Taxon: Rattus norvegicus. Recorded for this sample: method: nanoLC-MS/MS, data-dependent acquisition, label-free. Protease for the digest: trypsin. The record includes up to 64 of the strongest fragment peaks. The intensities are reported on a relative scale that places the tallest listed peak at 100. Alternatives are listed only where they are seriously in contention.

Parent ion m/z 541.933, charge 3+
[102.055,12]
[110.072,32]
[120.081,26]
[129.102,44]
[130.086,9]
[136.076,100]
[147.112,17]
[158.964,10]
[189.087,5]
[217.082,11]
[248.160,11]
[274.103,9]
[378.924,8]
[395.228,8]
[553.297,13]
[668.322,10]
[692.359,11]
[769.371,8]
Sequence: KALYSEYTDGTFTK
Match confidence: 99%
Calculated monoisotopic mass: 1622.7828 Da; Matched intensity: 86%; Backbone bonds with an ion: 7 of 13; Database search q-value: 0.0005; Order taken from the database: K1-E6, G10-T11
Fragment assignments:
136.08	immonium Y
129.10	y1-H2O
120.08	immonium F
147.11	y1
553.30	y5
102.06	immonium E
217.08	int SE
248.16	y2
692.36	b6
668.32	y6
130.09	y1-NH3
274.10	int TDG
769.37	y7
395.23	y3
189.09	int SE-CO